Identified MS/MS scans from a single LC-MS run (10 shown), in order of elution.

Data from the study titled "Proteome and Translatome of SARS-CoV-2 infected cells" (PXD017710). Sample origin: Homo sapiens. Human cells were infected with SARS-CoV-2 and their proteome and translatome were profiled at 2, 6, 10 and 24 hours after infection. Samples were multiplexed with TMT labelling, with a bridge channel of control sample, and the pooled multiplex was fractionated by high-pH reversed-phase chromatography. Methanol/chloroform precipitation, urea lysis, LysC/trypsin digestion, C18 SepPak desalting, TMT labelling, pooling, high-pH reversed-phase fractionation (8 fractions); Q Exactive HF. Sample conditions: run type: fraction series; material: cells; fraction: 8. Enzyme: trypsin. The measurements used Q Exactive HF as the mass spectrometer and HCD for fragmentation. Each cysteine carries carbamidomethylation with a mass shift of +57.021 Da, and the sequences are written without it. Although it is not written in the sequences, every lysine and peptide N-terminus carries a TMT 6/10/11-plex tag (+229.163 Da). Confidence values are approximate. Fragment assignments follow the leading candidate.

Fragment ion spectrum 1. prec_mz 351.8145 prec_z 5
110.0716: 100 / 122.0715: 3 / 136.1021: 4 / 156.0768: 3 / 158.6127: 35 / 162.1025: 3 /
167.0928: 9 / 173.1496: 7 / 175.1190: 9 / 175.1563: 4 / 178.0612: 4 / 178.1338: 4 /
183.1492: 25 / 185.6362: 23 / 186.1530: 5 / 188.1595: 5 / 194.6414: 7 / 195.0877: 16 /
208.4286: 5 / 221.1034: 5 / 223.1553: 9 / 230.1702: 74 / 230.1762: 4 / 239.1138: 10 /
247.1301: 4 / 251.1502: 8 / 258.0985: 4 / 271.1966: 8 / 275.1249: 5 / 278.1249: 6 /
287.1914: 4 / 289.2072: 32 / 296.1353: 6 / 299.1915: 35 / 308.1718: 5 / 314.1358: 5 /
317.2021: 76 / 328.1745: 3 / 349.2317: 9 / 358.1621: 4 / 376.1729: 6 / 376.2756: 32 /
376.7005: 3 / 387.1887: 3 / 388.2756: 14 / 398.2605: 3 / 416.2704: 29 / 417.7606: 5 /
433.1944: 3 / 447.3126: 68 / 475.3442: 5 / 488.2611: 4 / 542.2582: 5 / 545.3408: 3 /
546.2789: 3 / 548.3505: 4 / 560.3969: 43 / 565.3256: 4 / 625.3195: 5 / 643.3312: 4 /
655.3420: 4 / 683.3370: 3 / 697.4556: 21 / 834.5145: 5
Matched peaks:
110.0716,imm. H
167.0928,int. GH-CO
195.0877,int. GH
221.1034,int. HT-H2O
223.1553,int. HL-CO
230.1702,intact tag
239.1138,int. HT
247.1301,int. HH-CO
251.1502,int. HL
275.1249,int. HH
278.1249,int. GHT-H2O
289.2072,a1
296.1353,int. GHT
308.1718,int. LGH
317.2021,b1
349.2317,y4^2
358.1621,int. HTH-H2O
376.1729,int. HTH
376.2756,y1
388.2756,a2
398.2605,b2-H2O
416.2704,b2
417.7606,y5^2
433.1944,int. GHTH
447.3126,y2
560.3969,y3
565.3256,y8^2
643.3312,int. PLGHTH
697.4556,y4
834.5145,y5
Ranked matches:
- SVPLGHTHHLAK | secure
Molecular formula: C74[13C]8H133N21[15N]2O19; Mass error: +0.2 ppm; Cleavages seen: 8 of 11

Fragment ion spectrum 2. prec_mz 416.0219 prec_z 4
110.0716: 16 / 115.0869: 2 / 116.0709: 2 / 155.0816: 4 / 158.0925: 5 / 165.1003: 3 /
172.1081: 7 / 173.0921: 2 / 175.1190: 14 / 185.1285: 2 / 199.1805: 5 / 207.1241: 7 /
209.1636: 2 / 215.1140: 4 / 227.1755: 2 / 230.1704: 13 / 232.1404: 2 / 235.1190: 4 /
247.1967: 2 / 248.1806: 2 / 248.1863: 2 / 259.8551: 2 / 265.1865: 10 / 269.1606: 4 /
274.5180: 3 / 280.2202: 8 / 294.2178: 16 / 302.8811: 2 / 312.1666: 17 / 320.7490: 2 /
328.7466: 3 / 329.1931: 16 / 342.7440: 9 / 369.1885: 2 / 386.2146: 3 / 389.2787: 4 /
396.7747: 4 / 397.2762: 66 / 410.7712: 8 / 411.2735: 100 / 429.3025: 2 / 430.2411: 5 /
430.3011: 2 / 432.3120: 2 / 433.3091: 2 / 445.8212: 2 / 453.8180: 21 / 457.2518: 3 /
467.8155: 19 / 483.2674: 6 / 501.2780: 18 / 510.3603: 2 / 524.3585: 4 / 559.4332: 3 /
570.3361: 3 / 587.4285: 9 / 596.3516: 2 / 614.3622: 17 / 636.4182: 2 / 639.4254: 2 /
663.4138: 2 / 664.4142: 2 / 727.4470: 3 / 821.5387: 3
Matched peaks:
110.0716,imm. H
155.0816,int. PG
158.0925,y1-NH3
165.1003,y3^2
173.0921,int. AT
175.1190,y1
185.1285,int. IA
199.1805,int. II-CO
207.1241,int. PH-CO
215.1140,y2-NH3
227.1755,int. II
230.1704,intact tag
232.1404,y2
235.1190,int. PH
274.5180,b3^3
294.2178,b1^2
312.1666,y3-NH3
329.1931,y3
342.7440,b2^2
411.2735,b3^2
430.2411,y4
467.8155,b4^2
483.2674,y5-H2O
501.2780,y5
524.3585,b5^2
559.4332,a1
587.4285,b1
596.3516,y6-H2O
614.3622,y6
727.4470,y7
821.5387,b3
Ranked matches:
- KPHIIIATPGR | secure
Molecular formula: C71[13C]8H135N19[15N]2O17; Mass error: +1.9 ppm; Cleavages seen: 10 of 10

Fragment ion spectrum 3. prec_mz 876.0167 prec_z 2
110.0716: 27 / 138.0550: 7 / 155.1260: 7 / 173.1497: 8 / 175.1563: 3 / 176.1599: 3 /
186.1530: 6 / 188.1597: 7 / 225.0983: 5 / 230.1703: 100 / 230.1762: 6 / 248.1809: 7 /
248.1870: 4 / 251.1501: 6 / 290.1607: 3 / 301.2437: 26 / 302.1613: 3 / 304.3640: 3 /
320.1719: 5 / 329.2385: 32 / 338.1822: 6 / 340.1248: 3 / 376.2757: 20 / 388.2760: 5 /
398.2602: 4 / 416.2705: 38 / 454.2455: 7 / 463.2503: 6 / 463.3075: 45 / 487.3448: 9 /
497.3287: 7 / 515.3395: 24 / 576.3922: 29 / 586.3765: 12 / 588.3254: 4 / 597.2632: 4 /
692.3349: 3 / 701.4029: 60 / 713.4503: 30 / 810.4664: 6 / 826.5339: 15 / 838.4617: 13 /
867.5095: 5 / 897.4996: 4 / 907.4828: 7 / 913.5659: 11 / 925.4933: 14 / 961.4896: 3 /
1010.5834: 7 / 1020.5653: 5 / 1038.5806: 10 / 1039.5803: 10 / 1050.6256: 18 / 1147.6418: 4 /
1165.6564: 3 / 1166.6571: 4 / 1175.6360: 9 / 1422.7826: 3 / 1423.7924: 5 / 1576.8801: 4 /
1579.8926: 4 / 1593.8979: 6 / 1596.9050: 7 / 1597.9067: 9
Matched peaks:
110.0716,imm. H
225.0983,int. HS
230.1703,intact tag
251.1501,int. LH
301.2437,a1
320.1719,int. HSL-H2O
329.2385,b1
338.1822,int. HSL
340.1248,int. DHS
376.2757,y1
388.2760,a2
398.2602,b2-H2O
416.2705,b2
454.2455,b7-H2O^2
463.2503,b7^2
463.3075,y2
487.3448,a3
497.3287,b3-H2O
515.3395,b3
576.3922,y3
586.3765,b4
588.3254,b9^2
701.4029,b5
713.4503,y4
810.4664,a6
826.5339,y5
838.4617,b6
897.4996,a7
907.4828,b7-H2O
913.5659,y6
925.4933,b7
1010.5834,a8
1020.5653,b8-H2O
1038.5806,b8
1039.5803,b8 M+1
1050.6256,y7
1147.6418,y8-H2O
1165.6564,y8
1166.6571,y8 M+1
1175.6360,b9
1422.7826,y11
1423.7924,y11 M+1
Ranked matches:
- VSVADHSLHLSK | secure
Molecular formula: C72[13C]8H133N19[15N]2O22; Mass error: +2.6 ppm; Cleavages seen: 11 of 11

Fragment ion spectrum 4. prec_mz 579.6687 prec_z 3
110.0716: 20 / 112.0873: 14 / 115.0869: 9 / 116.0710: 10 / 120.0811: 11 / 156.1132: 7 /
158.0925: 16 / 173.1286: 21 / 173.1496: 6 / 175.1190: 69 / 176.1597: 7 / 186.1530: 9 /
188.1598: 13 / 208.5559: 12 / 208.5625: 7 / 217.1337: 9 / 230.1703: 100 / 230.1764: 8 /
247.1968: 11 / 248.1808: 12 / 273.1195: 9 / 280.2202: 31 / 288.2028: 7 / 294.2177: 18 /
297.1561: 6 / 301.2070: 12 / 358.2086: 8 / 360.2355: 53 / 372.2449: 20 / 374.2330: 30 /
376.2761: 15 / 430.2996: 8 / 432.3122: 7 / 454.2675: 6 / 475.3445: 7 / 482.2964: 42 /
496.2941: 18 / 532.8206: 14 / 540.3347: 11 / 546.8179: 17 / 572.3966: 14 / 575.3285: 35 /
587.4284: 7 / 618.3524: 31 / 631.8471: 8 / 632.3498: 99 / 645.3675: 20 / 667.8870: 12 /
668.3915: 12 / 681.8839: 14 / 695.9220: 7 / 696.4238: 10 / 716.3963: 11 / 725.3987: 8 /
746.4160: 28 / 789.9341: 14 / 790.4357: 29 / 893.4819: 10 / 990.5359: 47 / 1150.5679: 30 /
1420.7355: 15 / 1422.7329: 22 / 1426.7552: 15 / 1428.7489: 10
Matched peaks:
112.0873,imm. R-NH3
120.0811,imm. F
158.0925,y1-NH3
175.1190,y1
230.1703,intact tag
273.1195,int. TGN
288.2028,y2
294.2177,b1^2
358.2086,y3-NH3
374.2330,b2^2
496.2941,b4^2
546.8179,b5^2
575.3285,b6^2
587.4284,b1
632.3498,b7^2
645.3675,y6
681.8839,b8^2
716.3963,b9-H2O^2
725.3987,b9^2
746.4160,y7
893.4819,y8
990.5359,y9
1150.5679,y10
Ranked matches:
- KCPFTGNVSIR | secure
Molecular formula: C71[13C]8H131N19[15N]2O20S; Mass error: +1.9 ppm; Cleavages seen: 10 of 10

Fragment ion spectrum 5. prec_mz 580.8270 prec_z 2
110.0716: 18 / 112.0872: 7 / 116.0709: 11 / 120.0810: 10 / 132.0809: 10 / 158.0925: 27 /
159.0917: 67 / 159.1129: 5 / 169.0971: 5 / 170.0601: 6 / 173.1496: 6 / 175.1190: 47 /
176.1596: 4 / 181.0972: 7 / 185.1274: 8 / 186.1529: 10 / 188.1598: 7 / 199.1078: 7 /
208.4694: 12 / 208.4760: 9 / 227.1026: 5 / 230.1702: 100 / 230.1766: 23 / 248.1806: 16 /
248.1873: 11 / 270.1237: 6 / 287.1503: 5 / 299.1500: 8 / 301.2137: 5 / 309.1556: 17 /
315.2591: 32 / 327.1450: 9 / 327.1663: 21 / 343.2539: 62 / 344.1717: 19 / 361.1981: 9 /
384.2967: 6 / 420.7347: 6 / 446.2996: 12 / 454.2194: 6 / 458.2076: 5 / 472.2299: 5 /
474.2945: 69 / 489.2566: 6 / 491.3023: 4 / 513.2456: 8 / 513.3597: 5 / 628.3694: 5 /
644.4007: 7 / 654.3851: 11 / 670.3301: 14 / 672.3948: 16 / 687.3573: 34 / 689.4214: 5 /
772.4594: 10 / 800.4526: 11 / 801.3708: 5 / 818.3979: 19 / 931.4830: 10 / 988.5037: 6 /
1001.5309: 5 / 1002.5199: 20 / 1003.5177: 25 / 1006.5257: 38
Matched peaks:
112.0872,imm. R-NH3
158.0925,y1-NH3
159.0917,imm. W
175.1190,y1
181.0972,int. PT-H2O
199.1078,int. PT
230.1702,intact tag
309.1556,int. PTQ-H2O
315.2591,a1
327.1663,int. PTQ
343.2539,b1
344.1717,y2-NH3
361.1981,y2
446.2996,a2
458.2076,int. MPTQ
472.2299,y3-NH3
474.2945,b2
489.2566,y3
513.2456,int. PTQW
644.4007,a4
654.3851,b4-H2O
670.3301,y5-NH3
672.3948,b4
687.3573,y5
772.4594,a5
800.4526,b5
801.3708,y6-NH3
818.3979,y6
Ranked matches:
- LMPTQWR | secure
Molecular formula: C50[13C]4H86N13[15N]O12S; Mass error: +1.7 ppm; Cleavages seen: 5 of 6

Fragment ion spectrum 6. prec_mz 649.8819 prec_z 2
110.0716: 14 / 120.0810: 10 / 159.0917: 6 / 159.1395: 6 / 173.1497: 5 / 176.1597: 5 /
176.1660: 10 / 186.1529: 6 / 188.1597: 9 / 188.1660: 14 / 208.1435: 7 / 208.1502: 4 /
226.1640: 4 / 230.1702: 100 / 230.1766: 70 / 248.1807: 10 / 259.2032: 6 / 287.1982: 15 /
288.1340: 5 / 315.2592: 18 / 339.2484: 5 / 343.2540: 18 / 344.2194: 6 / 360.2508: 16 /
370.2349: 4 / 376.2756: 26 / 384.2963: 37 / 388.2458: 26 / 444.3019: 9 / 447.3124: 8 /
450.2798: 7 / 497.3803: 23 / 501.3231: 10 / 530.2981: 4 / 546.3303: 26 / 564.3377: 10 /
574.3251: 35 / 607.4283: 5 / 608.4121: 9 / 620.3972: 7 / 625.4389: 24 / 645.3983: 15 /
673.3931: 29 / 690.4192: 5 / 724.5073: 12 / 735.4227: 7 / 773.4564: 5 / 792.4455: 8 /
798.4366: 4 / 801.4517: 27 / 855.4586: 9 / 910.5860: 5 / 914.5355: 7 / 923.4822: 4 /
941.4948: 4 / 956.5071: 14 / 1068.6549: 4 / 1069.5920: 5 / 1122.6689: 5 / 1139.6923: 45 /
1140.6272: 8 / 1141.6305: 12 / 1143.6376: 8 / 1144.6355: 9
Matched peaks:
120.0810,imm. F
230.1702,intact tag
315.2592,a1
343.2540,b1
376.2756,y1
444.3019,b2
501.3231,b3
546.3303,y3-H2O
564.3377,y3
735.4227,b5
792.4455,b6
798.4366,y5
855.4586,y6
923.4822,b7
956.5071,y7
Ranked matches:
- LTGFSGMK | secure
Molecular formula: C53[13C]8H101N11[15N]2O15S; Mass error: +1.7 ppm; Cleavages seen: 6 of 7

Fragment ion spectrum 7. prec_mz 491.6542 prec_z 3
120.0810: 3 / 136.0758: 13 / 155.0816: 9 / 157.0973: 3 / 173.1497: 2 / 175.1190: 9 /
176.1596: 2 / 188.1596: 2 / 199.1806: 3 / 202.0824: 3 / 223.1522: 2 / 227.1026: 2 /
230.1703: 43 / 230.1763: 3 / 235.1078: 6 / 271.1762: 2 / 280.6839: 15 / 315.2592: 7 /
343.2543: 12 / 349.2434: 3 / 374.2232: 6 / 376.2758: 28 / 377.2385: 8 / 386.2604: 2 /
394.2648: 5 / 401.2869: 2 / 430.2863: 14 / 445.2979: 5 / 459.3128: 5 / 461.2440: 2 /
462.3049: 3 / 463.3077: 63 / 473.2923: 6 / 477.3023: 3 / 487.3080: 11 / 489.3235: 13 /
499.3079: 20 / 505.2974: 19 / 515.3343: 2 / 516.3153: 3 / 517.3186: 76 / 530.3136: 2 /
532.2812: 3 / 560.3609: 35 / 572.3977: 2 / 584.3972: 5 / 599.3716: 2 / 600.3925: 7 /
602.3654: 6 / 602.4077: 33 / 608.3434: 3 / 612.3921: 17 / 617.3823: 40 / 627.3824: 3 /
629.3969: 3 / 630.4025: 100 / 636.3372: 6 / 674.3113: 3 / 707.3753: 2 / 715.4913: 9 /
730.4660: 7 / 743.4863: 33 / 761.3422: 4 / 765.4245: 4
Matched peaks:
155.0816,int. GP
223.1522,y2-H2O^2
230.1703,intact tag
280.6839,y3^2
315.2592,a1
343.2543,b1
376.2758,y1
430.2863,b2
445.2979,y2-H2O
463.3077,y2
489.3235,a3
499.3079,b3-H2O
517.3186,b3
560.3609,y3
599.3716,y4-H2O
602.4077,a4
612.3921,b4-H2O
617.3823,y4
630.4025,b4
715.4913,a5
730.4660,y5
743.4863,b5
Ranked matches:
- LSSLIIGPSK | secure
Molecular formula: C62[13C]8H123N13[15N]2O18; Mass error: +1.9 ppm; Cleavages seen: 9 of 9

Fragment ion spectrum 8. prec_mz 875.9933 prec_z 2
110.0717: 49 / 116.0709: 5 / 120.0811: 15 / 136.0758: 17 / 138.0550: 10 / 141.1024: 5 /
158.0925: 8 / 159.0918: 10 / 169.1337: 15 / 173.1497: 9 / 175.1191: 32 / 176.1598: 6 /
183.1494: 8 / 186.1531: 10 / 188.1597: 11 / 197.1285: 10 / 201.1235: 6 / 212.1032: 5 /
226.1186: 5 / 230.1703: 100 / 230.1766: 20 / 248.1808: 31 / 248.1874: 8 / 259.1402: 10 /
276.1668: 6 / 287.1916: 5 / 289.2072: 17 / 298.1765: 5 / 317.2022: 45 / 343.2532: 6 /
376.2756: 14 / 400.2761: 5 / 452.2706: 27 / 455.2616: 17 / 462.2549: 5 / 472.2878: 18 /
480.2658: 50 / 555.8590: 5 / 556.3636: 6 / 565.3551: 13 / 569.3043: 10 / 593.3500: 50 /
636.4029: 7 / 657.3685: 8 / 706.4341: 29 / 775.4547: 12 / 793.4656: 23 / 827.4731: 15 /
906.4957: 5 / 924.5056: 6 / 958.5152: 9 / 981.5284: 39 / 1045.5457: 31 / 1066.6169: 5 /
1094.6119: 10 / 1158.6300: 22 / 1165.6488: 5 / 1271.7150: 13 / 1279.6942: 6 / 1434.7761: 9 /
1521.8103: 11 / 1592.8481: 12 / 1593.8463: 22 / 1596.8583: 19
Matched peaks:
136.0758,imm. Y
158.0925,y1-NH3
169.1337,int. PV-CO
175.1191,y1
197.1285,int. PV
201.1235,int. LS
212.1032,int. NP
230.1703,intact tag
259.1402,y2-NH3
276.1668,y2
289.2072,a1
298.1765,int. PVT
317.2022,b1
452.2706,a2
455.2616,y4-NH3
462.2549,b2-H2O
472.2878,y4
480.2658,b2
565.3551,a3
569.3043,y5-NH3
593.3500,b3
657.3685,y6
706.4341,b4
775.4547,b5-H2O
793.4656,b5
827.4731,y8
906.4957,b6-H2O
924.5056,b6
958.5152,y9
981.5284,b7
1045.5457,y10
1066.6169,a8
1094.6119,b8
1158.6300,y11
1165.6488,b9
1271.7150,y12
1279.6942,b10
1434.7761,y13
Ranked matches:
- SYLLSMGIANPVTR | secure
Molecular formula: C75[13C]4H132N19[15N]O22S; Mass error: +4.0 ppm; Cleavages seen: 12 of 13

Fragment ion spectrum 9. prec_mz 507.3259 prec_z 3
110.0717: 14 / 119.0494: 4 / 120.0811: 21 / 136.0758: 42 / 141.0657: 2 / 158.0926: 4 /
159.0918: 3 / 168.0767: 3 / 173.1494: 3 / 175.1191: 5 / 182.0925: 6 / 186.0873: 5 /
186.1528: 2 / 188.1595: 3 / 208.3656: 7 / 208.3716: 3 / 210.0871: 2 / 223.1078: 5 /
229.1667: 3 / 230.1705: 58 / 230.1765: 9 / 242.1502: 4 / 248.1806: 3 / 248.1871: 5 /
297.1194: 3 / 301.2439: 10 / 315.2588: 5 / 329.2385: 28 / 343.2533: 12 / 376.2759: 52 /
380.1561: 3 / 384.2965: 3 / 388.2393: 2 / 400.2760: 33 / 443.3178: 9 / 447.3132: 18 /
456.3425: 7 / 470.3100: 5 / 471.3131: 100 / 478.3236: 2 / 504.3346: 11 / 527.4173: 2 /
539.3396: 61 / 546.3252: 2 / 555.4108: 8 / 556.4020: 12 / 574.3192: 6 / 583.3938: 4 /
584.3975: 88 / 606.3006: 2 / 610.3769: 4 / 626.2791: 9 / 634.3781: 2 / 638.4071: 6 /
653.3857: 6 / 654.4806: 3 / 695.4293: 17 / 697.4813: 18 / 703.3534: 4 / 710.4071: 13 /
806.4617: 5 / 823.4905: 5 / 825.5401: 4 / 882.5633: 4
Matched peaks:
136.0758,imm. Y
158.0926,int. QG-CO
186.0873,int. QG
230.1705,intact tag
242.1502,int. LQ
301.2439,a1
329.2385,b1
376.2759,y1
400.2760,b2
443.3178,a3
471.3131,b3
539.3396,y2
556.4020,a4
584.3975,b4
638.4071,y3
695.4293,y4
697.4813,b5
806.4617,y5-NH3
823.4905,y5
825.5401,b6
882.5633,b7
Ranked matches:
- VAAILQGVYK | secure
Molecular formula: C66[13C]8H124N14[15N]2O17; Mass error: +1.3 ppm; Cleavages seen: 9 of 9

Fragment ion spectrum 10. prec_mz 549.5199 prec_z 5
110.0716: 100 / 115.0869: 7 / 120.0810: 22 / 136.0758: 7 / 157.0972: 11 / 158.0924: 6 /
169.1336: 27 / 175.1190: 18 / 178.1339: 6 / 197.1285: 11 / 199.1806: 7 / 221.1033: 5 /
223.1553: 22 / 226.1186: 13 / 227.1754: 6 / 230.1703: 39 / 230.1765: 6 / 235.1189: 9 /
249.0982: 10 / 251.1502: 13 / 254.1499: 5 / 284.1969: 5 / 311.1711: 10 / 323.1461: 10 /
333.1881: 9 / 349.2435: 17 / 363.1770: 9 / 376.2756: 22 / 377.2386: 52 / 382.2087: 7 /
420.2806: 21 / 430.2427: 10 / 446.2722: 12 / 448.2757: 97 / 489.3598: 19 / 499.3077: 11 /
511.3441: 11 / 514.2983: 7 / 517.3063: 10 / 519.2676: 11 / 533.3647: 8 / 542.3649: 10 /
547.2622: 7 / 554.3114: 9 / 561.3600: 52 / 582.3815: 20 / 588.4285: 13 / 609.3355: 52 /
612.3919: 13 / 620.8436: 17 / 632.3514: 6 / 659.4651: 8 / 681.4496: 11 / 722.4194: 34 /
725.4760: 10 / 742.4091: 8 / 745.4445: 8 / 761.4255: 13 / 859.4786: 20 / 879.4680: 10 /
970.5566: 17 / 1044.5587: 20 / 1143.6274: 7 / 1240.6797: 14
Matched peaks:
110.0716,imm. H
120.0810,imm. F
136.0758,imm. Y
157.0972,int. VG
158.0924,y1-NH3
169.1336,int. PV-CO
175.1190,y1
197.1285,int. PV
199.1806,int. IL-CO
223.1553,int. HI-CO
226.1186,int. PQ
227.1754,int. IL
230.1703,intact tag
251.1502,int. HI
254.1499,int. PVG
284.1969,int. ILG
323.1461,int. GQH
333.1881,y3
349.2435,a1
363.1770,int. PQH
377.2386,b1
382.2087,int. PVGQ
420.2806,a2
430.2427,y7^2
446.2722,y4
448.2757,b2
519.2676,int. PVGQH
533.3647,a3
547.2622,int. PSPQH
554.3114,b8^2
561.3600,b3
609.3355,y5
620.8436,y11^2
632.3514,int. PVGQHI
722.4194,y6
745.4445,b5
859.4786,y7
970.5566,b7
1044.5587,y9
1143.6274,y10
1240.6797,y11
Ranked matches:
- FALPSPQHILGLPVGQHIYLSAR | secure
Molecular formula: C126[13C]4H204N33[15N]O31; Mass error: +3.5 ppm; Cleavages seen: 15 of 22